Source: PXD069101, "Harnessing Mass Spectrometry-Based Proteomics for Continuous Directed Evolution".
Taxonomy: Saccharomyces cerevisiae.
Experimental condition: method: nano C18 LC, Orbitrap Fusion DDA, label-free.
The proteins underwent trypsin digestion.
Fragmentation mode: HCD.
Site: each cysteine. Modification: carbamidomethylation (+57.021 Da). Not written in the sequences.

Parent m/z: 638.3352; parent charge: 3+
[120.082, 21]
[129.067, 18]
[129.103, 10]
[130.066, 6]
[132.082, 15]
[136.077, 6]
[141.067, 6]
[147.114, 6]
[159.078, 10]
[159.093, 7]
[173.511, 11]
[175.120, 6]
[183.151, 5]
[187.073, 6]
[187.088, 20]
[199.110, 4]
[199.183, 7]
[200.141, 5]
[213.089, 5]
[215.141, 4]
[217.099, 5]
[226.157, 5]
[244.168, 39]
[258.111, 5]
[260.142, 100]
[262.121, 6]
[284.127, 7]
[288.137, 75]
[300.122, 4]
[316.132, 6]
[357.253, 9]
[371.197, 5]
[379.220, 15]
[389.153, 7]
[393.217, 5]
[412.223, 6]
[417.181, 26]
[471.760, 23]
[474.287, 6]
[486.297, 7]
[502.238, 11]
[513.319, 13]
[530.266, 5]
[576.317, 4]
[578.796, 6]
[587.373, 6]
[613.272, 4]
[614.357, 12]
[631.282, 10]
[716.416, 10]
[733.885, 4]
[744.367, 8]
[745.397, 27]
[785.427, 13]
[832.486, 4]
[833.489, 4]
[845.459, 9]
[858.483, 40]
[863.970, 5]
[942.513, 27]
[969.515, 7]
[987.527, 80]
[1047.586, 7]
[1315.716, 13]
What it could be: {"GEPDAKPYLPEEILWR": "99%"}
Molecular formula: C89H133N21O26; Theoretical neutral mass: 1911.9731 Da; Error: +5.6 ppm; Matched intensity: 17%; Termini: one end was not made by the enzyme; Stretches of unproven order: G1-E2, D4-K6, P7-L9, L14-W15
Assignments: 175.120 (y1), 474.287 (y3), 587.373 (y4), 716.416 (y5), 845.459 (y6), 942.513 (y7), 471.760 (y7^2), 1315.716 (y10), 863.970 (y14^2), 576.317 (y14^3), 187.073 (b2), 284.127 (b3), 159.078 (a2), 136.077 (imm(Y)), 159.093 (imm(W))